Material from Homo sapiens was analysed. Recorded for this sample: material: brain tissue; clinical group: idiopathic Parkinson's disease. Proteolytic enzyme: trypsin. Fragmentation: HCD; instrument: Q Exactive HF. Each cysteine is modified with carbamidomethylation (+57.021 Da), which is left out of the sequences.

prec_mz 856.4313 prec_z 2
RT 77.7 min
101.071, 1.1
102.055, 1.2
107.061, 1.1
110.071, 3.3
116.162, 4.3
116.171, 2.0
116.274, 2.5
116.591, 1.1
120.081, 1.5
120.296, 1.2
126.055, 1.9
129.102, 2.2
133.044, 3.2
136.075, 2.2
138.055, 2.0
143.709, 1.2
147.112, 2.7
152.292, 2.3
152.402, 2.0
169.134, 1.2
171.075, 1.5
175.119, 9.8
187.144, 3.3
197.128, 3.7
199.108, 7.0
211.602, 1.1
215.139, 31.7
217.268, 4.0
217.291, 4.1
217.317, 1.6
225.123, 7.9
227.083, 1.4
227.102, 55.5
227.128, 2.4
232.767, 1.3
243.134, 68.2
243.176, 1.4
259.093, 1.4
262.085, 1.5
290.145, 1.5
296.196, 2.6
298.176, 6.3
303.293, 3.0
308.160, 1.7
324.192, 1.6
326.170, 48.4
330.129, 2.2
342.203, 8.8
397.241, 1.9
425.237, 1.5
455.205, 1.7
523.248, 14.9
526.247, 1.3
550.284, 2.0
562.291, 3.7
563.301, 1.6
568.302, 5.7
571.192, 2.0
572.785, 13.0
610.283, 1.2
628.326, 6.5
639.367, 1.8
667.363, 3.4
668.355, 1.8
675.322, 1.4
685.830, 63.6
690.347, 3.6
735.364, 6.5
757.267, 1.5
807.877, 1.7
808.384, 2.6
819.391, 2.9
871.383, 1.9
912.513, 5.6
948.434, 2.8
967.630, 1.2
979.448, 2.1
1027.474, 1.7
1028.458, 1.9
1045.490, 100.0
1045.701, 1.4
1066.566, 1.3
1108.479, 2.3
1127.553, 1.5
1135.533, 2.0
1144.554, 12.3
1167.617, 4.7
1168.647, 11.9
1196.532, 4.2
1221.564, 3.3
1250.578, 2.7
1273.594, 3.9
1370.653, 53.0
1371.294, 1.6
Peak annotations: 1045.490 is y(9), 243.134 is b(2), 685.830 is y(12)²⁺, 227.102 is int PE, 1370.653 is y(12), 326.170 is int VPE, 215.139 is a(2), 523.248 is y(9)²⁺, 572.785 is y(10)²⁺, 1144.554 is y(10), 175.119 is y(1), 342.203 is b(3), 225.123 is b(2)-H2O, 199.108 is int PE-CO, 735.364 is y(13)²⁺, 568.302 is b(5), 1273.594 is y(11), 562.291 is y(5), 197.128 is int VP, 690.347 is y(6), 667.363 is b(6), 819.391 is y(7), 948.434 is y(8), 550.284 is b(5)-H2O, 1028.458 is y(9)-NH3, 639.367 is a(6), 308.160 is int VPE-H2O, 1027.474 is y(9)-H2O, 324.192 is b(3)-H2O, 290.145 is y(2), 425.237 is int VPEV, 1127.553 is y(10)-NH3, 259.093 is int EE, 102.055 is a(1), 169.134 is int VP-CO, 101.071 is immonium Q
Call: ELVPEVPEEQGSKDR
Certainty: firm, 99%
Other possibilities: none
Monoisotopic mass: 1710.8424 Da | Backbone bonds with an ion: 11 of 14 | Species: Homo sapiens | Precursor neutral mass: 1710.848 Da | Order not shown by the fragments: E1-L2, G11-K13